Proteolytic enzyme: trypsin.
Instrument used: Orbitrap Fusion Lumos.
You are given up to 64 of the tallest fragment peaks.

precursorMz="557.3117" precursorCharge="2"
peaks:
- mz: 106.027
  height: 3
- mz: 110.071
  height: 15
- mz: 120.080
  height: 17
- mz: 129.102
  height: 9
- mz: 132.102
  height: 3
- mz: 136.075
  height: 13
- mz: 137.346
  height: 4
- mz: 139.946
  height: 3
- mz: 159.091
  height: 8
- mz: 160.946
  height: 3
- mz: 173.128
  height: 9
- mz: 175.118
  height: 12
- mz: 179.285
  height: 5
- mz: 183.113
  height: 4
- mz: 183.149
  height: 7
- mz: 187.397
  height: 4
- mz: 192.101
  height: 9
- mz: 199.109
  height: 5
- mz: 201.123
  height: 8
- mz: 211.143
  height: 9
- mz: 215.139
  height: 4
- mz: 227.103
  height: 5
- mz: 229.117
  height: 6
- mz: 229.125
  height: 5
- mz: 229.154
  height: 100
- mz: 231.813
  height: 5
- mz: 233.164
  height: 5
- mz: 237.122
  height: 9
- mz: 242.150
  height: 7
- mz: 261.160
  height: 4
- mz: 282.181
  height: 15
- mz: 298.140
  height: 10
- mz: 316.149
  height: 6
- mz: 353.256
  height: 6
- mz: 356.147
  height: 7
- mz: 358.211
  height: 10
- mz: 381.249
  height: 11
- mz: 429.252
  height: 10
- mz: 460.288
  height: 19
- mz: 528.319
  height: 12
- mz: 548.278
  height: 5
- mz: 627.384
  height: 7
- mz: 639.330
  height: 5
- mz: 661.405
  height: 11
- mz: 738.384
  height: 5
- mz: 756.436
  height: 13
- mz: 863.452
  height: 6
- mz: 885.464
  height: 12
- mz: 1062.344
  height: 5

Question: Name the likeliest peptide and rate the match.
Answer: FPLAVVEEPI
Certainty: secure

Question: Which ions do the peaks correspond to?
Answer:
ion	m/z
y1	132.102
y2	229.154
b3	358.211
b4	429.252
b5	528.319
b6	627.384
b7	756.436
b8	885.464
y2-18	211.143
int(PLA)	282.181
int(EEP)	356.147
int(PLAV)	381.249
F immonium	120.080

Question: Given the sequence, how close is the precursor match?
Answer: The calculated m/z is 557.3132, so the error is -2.6 ppm.

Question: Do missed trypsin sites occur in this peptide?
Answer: Zero missed sites.

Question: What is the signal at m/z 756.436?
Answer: The ion b7 gives the peak at m/z 756.436; it corresponds to the first 7 residues (FPLAVVE), charge 1+.

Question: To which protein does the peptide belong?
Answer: Trafficking protein particle complex subunit 8 (TRAPPC8, Q9Y2L5), residues 746 to 755.